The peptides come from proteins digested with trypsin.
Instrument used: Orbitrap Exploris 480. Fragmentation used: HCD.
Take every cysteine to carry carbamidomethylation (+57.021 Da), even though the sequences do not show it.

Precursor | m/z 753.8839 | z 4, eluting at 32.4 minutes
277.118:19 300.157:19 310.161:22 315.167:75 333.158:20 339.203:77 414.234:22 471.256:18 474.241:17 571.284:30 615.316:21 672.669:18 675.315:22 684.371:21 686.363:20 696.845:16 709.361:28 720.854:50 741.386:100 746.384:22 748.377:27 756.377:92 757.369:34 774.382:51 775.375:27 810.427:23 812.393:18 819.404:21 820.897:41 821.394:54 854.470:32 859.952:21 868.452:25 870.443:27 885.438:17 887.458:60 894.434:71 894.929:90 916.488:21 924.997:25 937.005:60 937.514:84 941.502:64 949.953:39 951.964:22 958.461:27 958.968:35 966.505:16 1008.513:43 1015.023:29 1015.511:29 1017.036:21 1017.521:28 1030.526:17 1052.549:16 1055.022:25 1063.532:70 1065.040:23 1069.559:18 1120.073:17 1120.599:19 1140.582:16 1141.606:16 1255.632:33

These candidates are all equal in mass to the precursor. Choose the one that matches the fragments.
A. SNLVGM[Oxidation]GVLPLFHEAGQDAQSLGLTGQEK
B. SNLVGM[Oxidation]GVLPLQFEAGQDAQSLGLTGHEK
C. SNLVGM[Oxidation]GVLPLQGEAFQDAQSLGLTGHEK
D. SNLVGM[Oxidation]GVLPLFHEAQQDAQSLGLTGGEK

B

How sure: very high
Annotation:
| m/z | ion |
|---|---|
| 741.386 | y(7) |
| 756.377 | y(15)(2+) |
| 894.929 | y(17)(2+) M+1 |
| 339.203 | internal-PLQ |
| 315.167 | b(3) |
| 894.434 | y(17)(2+) |
| 1063.532 | y(20)(2+) |
| 941.502 | y(9) |
| 887.458 | b(9) |
| 821.394 | y(16)(2+) M+1 |
| 774.382 | b(8) |
| 720.854 | y(14)(2+) |
| 820.897 | y(16)(2+) |
| 949.953 | y(18)-17(2+) |
| 958.968 | y(18)(2+) M+1 |
| 1255.632 | y(12) |
| 854.470 | y(8) |
| 571.284 | y(5) |
| 709.361 | y(20)(3+) |
| 870.443 | b(9)-17 |
| 958.461 | y(18)(2+) |
| 1055.022 | y(20)-17(2+) |
| 414.234 | b(4) |
| 675.315 | b(7) |
| 746.384 | a(8) |
| 684.371 | y(6) |
| 615.316 | internal-PLQFE |
| 277.118 | internal-FE |
| 812.393 | y(16)-17(2+) |
| 1069.559 | y(10) |
| 471.256 | b(5) |
| 1120.073 | y(21)(2+) |
| 885.438 | y(17)-18(2+) |
| 966.505 | b(10)-18 |
| 1052.549 | y(10)-17 |
| 1140.582 | y(11) |